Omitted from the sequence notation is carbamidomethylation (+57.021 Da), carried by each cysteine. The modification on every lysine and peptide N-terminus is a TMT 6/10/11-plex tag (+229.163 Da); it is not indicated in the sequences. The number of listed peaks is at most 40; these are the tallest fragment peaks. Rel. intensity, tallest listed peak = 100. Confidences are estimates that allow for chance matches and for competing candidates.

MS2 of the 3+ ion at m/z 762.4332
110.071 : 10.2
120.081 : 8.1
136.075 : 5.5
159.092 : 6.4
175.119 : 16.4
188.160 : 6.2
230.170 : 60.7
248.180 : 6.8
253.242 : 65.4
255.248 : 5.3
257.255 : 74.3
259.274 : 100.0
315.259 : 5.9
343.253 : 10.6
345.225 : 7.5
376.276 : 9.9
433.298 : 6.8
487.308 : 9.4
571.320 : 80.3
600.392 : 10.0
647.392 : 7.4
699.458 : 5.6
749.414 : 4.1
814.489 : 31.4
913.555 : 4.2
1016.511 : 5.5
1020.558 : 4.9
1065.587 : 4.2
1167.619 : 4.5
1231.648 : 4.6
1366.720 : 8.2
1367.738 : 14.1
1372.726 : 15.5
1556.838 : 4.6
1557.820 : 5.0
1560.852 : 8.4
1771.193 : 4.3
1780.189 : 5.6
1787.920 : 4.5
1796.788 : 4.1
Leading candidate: IGSLVDVNQSKDPEGLR 0.99
Modified residues: only the fixed ones; Chemical formula: C93[13C]8H171N25[15N]2O32; Intensity explained: 39%; Bond coverage: 9 of 16; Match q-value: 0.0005; Measured neutral mass: 2284.278 Da
Interpreted peaks:
175.119,y1
230.170,whole tag
315.259,a1
343.253,b1
345.225,y3
487.308,b3
571.320,y5
600.392,b4
699.458,b5
814.489,b6
913.555,b7
1372.726,y10

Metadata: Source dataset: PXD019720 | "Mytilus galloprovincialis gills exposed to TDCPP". The sample derives from Mytilus galloprovincialis. Sample conditions: run type: fraction series; material: gills; mixed conditions: control, solvent control (acetone) and TDCPP 10 µg/L at 7 and 28 days; extract: high pH reversed-phase peptide fraction; fraction: fraction 5. The proteins underwent trypsin digestion. Data acquired on LTQ Orbitrap Elite.